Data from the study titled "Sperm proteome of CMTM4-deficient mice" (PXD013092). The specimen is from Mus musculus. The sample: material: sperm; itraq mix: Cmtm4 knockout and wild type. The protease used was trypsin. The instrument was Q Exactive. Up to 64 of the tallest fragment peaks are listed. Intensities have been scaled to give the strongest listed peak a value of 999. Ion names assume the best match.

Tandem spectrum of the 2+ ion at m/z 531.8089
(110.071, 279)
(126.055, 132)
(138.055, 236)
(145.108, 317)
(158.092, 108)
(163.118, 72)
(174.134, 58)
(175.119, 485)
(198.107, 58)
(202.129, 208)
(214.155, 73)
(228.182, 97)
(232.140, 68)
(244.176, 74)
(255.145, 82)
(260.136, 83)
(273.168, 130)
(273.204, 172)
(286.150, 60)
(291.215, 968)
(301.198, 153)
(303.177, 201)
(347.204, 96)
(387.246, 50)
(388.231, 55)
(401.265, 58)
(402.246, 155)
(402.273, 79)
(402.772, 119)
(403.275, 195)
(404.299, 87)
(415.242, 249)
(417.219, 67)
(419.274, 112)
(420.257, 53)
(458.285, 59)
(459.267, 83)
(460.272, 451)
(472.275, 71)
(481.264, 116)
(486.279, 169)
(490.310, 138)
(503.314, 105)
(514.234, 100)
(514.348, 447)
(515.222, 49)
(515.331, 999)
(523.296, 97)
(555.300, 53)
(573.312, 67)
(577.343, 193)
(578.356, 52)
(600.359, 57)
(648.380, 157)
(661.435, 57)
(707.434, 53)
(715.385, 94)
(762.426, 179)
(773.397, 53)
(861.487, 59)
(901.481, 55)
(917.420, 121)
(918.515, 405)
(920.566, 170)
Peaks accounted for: y1 +K[+144.1021] = 291.215, y2 +Q = 419.274, y3 +A = 490.310, y4 +S = 577.343, y5 +A = 648.380, y6 +N = 762.426, y7 +V = 861.487, b1 +[+144.1021]-G = 202.129, b2 +V = 301.198, b3 +N = 415.242, b4 +A = 486.279, b5 +S = 573.312, y2-H2O = 401.265, y2-NH3 = 402.246, b5-H2O = 555.300, a1 = 174.134, a2 = 273.204, a3 = 387.246, a4 = 458.285, p-NH3++ = 523.296, intact tag = 145.108
Proposed peptide: [+144.1021]-GVNASAQK[+144.1021] [0.99]
Mods: an iTRAQ 4-plex tag on the N-terminus and an iTRAQ 4-plex tag on K8 | Monoisotopic mass: 1061.6073 Da | Cleavages seen: 7 of 7 | Protein: Spectrin beta chain, non-erythrocytic 1 (Sptbn1, Q62261) | Protein's organism: Mus musculus